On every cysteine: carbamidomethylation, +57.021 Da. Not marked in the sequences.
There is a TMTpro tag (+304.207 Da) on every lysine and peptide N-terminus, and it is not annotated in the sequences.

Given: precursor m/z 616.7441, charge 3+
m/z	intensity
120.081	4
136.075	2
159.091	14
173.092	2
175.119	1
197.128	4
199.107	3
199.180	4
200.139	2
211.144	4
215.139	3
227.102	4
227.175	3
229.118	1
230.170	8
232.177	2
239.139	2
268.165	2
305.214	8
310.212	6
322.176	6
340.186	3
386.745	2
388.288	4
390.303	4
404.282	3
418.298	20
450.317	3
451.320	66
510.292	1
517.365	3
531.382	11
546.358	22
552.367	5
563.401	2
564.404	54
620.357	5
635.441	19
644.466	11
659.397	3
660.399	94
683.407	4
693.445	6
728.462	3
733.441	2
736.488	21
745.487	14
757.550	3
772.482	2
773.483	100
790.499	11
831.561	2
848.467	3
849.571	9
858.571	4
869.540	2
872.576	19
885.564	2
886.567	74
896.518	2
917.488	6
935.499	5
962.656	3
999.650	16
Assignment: LQNLLILTAIK (99%)
Chemical formula: C74[13C]14H156N16[15N]4O21
Error: -0.0 ppm
Explained intensity: 75%
Bond coverage: 10 of 10
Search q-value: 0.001
Precursor neutral mass: 1847.210 Da
Termini: one end was not made by the enzyme
Assignments: int TA at 173.092, int LT-H2O at 197.128, int LL-CO at 199.180, int LT at 215.139, int LL at 227.175, cleaved tag at 305.214, a1+ at 390.303, b1+ at 418.298, y1+ at 451.320, b2+ at 546.358, y2+ at 564.404, y3+ at 635.441, b3+ at 660.399, y4+ at 736.488, a4+ at 745.487, b4+ at 773.483, y5-H2O+ at 831.561, y5+ at 849.571, a5+ at 858.571, b5-NH3+ at 869.540, b5+ at 886.567, y6+ at 962.656, b6+ at 999.650

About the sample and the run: Species of origin: Mus musculus. The sample: material: chondrocytes; extract: total protein (unenriched); fraction: 10. Protease for the digest: trypsin. The mass spectrometer was Orbitrap Fusion Lumos.